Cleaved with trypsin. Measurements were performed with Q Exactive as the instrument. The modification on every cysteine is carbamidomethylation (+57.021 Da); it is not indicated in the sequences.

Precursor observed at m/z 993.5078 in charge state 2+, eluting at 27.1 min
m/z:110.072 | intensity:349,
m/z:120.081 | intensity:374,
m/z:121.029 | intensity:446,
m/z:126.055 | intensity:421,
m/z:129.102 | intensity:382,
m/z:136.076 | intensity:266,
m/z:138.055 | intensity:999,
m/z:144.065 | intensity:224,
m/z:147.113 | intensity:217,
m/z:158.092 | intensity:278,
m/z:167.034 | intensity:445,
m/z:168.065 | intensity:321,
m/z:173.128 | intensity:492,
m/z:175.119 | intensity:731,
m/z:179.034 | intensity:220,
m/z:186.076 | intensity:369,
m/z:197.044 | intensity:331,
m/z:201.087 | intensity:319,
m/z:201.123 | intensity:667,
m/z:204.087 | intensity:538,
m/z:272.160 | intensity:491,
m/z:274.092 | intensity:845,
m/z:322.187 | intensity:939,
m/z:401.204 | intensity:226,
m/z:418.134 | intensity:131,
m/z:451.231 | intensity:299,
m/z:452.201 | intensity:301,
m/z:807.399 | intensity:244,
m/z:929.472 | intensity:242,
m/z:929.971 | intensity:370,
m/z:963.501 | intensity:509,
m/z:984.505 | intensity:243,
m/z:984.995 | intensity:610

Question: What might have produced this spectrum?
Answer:
1. SLAELSGHLDRQVEEFR [firm]

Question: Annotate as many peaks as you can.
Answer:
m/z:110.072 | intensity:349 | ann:immonium H,
m/z:120.081 | intensity:374 | ann:immonium F,
m/z:121.029 | intensity:446 | ann:none,
m/z:126.055 | intensity:421 | ann:none,
m/z:129.102 | intensity:382 | ann:none,
m/z:136.076 | intensity:266 | ann:none,
m/z:138.055 | intensity:999 | ann:none,
m/z:144.065 | intensity:224 | ann:none,
m/z:147.113 | intensity:217 | ann:none,
m/z:158.092 | intensity:278 | ann:y1-NH3,
m/z:167.034 | intensity:445 | ann:none,
m/z:168.065 | intensity:321 | ann:none,
m/z:173.128 | intensity:492 | ann:a2,
m/z:175.119 | intensity:731 | ann:y1,
m/z:179.034 | intensity:220 | ann:none,
m/z:186.076 | intensity:369 | ann:none,
m/z:197.044 | intensity:331 | ann:none,
m/z:201.087 | intensity:319 | ann:AE internal,
m/z:201.123 | intensity:667 | ann:b2,
m/z:204.087 | intensity:538 | ann:none,
m/z:272.160 | intensity:491 | ann:b3,
m/z:274.092 | intensity:845 | ann:none,
m/z:322.187 | intensity:939 | ann:y2,
m/z:401.204 | intensity:226 | ann:b4,
m/z:418.134 | intensity:131 | ann:none,
m/z:451.231 | intensity:299 | ann:y3,
m/z:452.201 | intensity:301 | ann:none,
m/z:807.399 | intensity:244 | ann:y6,
m/z:929.472 | intensity:242 | ann:none,
m/z:929.971 | intensity:370 | ann:none,
m/z:963.501 | intensity:509 | ann:y7,
m/z:984.505 | intensity:243 | ann:p-H2O^2,
m/z:984.995 | intensity:610 | ann:p-NH3^2

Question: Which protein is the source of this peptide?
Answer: Apolipoprotein A-IV (APOA4, F6RZ27), residues 291 to 307.

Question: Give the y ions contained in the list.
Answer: y1, y2, y3, y6 and y7.